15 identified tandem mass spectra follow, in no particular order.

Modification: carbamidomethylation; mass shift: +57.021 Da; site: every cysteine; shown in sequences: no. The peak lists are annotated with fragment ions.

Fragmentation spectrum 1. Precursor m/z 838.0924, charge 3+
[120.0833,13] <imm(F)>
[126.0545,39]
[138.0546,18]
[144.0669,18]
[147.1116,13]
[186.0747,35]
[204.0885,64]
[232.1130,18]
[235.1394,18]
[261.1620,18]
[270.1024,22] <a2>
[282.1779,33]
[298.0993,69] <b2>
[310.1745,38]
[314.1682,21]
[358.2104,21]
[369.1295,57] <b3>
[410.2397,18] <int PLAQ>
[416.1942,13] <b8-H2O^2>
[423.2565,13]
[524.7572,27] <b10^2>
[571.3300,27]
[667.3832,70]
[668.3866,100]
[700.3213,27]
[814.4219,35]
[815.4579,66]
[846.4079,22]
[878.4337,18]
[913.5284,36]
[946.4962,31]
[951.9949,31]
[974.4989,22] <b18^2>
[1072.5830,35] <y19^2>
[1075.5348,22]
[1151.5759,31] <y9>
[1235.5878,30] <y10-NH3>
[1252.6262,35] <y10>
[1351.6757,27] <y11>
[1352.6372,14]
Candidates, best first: {"CHAPLAQAQALVTSELEKFQDR": "90%"}

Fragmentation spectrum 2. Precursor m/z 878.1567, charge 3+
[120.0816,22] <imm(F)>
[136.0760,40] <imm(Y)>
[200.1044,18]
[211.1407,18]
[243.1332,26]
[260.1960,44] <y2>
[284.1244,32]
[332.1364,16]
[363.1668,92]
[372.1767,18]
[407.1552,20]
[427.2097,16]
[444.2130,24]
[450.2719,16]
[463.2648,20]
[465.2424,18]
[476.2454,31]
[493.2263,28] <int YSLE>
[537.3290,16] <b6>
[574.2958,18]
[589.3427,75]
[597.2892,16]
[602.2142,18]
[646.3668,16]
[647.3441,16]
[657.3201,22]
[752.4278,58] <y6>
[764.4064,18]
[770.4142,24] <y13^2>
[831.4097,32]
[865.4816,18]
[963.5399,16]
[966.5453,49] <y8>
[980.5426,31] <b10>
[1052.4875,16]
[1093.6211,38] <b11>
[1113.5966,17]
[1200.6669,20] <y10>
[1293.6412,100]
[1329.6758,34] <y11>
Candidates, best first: {"GLIGPVTINDIPLESFTIYSLELK": "90%"}

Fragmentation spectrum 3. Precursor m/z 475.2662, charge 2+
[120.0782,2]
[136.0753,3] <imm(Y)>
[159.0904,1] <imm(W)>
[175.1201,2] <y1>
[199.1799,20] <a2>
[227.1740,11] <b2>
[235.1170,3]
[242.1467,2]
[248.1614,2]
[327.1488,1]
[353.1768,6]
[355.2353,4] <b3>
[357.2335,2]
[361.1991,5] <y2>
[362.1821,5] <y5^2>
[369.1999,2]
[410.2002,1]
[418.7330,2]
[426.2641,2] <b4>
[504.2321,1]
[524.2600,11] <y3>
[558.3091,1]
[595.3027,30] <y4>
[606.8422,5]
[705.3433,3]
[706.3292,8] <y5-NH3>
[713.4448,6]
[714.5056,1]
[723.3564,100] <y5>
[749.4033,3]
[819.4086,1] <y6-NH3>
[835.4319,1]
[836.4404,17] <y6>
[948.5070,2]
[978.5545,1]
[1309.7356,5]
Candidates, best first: {"IIQAYWR": "99%"}

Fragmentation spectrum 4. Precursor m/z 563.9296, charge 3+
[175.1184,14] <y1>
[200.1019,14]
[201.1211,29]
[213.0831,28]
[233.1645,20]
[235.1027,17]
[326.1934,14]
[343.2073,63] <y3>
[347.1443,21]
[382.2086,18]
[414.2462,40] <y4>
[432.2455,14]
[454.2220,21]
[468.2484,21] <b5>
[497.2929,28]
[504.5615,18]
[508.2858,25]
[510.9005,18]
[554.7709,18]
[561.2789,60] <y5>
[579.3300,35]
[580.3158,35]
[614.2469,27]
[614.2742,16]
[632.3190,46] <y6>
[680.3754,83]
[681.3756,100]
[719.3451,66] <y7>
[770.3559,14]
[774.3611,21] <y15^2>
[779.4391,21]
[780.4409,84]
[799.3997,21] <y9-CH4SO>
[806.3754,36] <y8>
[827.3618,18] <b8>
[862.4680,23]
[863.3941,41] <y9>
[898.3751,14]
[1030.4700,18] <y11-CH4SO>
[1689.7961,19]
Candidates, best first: {"AAPDLQCAGSSAM(ox)APAR": "99%"}

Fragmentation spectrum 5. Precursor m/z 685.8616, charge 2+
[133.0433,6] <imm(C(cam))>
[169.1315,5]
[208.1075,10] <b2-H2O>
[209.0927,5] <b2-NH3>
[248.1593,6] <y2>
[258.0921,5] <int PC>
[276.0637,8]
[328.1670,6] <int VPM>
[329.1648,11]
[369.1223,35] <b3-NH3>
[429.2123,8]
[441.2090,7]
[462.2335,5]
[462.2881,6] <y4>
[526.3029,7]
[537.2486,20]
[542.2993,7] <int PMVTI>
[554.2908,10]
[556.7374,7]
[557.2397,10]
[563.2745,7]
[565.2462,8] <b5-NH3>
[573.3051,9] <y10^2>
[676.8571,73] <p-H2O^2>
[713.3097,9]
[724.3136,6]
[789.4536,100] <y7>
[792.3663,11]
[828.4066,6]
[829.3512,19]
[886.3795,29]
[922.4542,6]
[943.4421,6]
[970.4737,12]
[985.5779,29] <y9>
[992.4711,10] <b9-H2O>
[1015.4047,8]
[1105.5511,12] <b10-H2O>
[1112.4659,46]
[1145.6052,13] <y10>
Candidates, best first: {"QPCPVPMVTITK": "90%"}

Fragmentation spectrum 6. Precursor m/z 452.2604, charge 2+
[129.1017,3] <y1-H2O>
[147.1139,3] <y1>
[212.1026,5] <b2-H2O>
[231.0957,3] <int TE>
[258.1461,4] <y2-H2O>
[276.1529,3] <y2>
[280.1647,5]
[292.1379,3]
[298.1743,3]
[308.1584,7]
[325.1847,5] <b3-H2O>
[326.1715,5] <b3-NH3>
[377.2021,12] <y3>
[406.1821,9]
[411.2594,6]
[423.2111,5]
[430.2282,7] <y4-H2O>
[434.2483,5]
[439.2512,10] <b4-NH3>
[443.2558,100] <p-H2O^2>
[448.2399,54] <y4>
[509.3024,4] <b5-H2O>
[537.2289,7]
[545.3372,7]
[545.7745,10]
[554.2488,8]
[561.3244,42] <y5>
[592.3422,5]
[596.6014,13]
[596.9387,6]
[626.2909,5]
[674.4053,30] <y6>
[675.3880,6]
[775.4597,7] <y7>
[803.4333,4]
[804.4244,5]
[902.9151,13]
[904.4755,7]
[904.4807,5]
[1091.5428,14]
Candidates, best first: {"QTIIATEK": "99%"}

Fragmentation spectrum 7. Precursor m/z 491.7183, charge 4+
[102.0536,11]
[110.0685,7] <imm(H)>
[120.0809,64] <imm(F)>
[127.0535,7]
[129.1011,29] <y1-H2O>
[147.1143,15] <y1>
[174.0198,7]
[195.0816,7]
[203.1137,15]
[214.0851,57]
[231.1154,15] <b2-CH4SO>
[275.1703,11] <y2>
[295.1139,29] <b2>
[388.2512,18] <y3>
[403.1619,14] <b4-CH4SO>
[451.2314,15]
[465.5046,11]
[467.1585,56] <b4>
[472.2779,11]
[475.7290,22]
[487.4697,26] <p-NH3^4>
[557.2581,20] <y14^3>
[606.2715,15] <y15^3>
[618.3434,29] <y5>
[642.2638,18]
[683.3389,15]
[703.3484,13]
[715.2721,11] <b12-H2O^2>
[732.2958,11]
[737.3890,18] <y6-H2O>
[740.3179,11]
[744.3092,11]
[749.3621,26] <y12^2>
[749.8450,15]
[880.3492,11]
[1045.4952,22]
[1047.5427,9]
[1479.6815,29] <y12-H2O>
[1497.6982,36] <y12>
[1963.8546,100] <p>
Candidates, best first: {"FM(ox)GDPSHEYEHTELQK": "90%"}

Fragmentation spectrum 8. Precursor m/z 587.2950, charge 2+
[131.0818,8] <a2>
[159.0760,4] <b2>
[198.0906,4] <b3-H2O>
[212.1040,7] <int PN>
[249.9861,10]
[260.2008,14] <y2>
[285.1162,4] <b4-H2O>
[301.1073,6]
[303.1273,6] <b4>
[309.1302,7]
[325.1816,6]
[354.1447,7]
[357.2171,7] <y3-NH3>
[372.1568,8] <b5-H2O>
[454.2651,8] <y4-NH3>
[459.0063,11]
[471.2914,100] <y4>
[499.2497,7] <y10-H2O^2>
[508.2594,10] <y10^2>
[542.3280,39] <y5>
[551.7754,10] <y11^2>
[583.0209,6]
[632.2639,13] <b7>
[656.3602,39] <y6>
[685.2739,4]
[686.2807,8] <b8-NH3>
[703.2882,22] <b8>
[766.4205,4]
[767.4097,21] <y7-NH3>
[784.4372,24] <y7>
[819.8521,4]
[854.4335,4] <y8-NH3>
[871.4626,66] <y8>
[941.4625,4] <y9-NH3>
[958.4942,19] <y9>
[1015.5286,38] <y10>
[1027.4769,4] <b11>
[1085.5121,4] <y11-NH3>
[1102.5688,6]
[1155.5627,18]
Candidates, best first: {"ASGSSQNAPNLK": "99%"}

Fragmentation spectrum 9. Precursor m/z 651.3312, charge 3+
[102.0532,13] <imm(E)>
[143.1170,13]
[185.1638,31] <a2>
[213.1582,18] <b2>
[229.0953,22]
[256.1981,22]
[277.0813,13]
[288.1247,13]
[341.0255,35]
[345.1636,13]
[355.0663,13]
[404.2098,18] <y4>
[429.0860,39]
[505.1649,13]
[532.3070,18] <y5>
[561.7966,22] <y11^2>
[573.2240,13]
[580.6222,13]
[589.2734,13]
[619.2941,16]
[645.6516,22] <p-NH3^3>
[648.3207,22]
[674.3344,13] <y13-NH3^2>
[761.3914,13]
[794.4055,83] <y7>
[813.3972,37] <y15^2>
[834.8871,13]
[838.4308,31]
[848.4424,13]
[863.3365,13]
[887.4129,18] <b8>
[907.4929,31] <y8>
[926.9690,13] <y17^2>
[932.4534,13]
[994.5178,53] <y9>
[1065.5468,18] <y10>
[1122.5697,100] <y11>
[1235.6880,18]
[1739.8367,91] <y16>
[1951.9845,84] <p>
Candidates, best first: {"VLNNM(ox)EIGASLFDKEGAK": "99%"}

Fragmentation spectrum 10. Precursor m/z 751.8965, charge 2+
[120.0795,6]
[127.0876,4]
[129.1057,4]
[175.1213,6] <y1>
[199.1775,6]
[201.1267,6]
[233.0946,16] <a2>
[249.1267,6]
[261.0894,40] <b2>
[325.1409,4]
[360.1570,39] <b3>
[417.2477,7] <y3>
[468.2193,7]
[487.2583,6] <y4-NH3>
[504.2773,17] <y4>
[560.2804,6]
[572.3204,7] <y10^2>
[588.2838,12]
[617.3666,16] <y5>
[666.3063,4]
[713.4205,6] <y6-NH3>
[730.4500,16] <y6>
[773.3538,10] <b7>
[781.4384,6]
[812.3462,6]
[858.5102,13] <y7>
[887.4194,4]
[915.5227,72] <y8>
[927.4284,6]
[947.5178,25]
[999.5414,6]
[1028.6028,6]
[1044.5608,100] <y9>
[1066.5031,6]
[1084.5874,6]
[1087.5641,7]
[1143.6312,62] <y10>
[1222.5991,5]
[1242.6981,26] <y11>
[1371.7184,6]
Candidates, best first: {"MEVVEGQLLSEIR": "99%"}

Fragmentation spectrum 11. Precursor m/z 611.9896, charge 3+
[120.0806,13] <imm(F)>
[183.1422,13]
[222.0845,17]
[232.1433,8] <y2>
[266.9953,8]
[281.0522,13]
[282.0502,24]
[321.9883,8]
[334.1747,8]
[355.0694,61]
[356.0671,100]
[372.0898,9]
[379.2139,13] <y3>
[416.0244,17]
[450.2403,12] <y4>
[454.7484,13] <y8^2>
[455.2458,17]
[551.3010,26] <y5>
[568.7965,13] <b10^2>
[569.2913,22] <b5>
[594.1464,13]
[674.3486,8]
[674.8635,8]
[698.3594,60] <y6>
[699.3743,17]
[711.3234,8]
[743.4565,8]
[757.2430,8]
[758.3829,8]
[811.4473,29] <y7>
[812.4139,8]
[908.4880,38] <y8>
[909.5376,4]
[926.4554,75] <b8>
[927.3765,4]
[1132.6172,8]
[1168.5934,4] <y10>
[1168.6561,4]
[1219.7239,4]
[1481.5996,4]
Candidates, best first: {"KPDDIPPYPLFTAFGR": "99%"}

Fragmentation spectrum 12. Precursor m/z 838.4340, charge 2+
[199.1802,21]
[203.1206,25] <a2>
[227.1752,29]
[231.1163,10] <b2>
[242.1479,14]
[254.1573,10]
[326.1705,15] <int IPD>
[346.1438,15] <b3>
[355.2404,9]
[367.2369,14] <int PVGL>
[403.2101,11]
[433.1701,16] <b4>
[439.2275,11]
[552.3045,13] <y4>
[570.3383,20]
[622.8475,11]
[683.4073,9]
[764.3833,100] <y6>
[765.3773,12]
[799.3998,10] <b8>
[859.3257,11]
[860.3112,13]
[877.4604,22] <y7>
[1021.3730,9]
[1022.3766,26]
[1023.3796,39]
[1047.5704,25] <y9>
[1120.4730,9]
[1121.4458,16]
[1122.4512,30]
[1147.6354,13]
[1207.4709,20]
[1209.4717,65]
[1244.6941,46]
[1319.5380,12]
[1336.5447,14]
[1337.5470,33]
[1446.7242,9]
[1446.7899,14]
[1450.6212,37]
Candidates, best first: {"MVDSPVGLIPDIYEK": "99%"}

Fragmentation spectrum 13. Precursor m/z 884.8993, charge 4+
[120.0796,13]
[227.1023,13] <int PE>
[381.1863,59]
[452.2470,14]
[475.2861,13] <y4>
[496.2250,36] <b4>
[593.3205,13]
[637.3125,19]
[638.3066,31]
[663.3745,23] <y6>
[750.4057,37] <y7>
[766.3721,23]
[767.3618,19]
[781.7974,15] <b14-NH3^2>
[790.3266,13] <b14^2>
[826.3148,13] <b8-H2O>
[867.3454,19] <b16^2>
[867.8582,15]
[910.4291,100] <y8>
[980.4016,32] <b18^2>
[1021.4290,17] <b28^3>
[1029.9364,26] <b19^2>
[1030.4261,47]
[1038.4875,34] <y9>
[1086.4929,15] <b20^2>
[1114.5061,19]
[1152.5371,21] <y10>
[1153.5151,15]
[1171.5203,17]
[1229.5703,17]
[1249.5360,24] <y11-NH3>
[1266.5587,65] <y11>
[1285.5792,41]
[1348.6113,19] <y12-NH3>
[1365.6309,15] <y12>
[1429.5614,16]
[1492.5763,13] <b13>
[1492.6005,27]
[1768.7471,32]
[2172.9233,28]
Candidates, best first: {"RSHDGGM(ox)SQNYQDSPGPEVIVNNQCSTSSLQK": "90%"}

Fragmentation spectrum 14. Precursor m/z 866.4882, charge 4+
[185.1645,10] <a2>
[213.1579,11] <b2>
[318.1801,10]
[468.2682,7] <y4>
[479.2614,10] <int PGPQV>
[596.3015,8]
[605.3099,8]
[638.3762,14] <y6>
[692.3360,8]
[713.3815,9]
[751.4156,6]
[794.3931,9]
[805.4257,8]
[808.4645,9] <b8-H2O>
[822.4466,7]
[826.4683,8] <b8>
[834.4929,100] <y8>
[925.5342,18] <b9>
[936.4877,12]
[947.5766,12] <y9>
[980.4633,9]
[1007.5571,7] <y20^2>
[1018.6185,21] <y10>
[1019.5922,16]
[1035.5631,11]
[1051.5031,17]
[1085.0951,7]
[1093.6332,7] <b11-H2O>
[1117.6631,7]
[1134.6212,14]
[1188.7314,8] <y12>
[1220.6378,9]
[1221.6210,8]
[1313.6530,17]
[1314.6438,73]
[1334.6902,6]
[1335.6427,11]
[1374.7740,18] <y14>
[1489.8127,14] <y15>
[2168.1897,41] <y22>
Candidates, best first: {"LVVTVADQVVSLAPGPQVTVDGEAVALPVAVGHVR": "90%"}

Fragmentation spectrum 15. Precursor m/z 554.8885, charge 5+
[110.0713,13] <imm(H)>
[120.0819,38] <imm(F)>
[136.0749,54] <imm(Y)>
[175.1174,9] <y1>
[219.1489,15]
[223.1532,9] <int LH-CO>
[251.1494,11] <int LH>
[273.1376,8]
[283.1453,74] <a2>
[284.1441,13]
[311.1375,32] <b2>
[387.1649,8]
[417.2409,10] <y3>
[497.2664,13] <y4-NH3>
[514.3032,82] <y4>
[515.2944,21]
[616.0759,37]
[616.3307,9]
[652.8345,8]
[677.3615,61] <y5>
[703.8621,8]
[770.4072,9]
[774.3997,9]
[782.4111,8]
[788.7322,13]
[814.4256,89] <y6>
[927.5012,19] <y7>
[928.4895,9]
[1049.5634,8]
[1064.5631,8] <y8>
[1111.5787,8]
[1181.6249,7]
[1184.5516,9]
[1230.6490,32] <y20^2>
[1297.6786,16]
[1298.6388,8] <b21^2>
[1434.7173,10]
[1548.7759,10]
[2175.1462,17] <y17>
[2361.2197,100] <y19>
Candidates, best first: {"YFVGEEALHRYEVLHLHYPIER": "90%"}

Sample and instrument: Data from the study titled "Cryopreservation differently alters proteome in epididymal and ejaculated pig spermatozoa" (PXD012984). Material from Sus scrofa domesticus was analysed. Recorded for this sample: material: spermatozoa. The digest was prepared with trypsin. Instrument of acquisition: TripleTOF 5600.